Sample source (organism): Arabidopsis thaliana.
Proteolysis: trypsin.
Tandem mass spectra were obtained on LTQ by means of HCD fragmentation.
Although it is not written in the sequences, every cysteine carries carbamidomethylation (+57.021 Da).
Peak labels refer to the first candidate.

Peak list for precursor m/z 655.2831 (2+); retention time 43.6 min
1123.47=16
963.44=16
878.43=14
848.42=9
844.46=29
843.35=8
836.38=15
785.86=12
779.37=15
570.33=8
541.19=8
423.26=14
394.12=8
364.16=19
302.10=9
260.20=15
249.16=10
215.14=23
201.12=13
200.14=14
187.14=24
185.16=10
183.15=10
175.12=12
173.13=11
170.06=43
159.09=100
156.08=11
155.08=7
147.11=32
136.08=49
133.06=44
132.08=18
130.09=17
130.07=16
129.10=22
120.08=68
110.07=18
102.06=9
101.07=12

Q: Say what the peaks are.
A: y1 at 147.11, y2 at 260.20, y3 at 423.26, y4 at 570.33, y6 at 848.42, y7 at 963.44, y8 at 1123.47, y1-H2O at 129.10, y1-NH3 at 130.09, DDY internal at 394.12, F immonium at 120.08, Y immonium at 136.08, W immonium at 159.09

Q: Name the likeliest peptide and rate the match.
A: WCDDYFYIK
Chance of being right: 99%

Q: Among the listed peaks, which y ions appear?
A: y1, y2, y3, y4, y6, y7 and y8.

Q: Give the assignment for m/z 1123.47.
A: m/z 1123.47 represents y8, namely the last 8 residues (CDDYFYIK), charge 1+.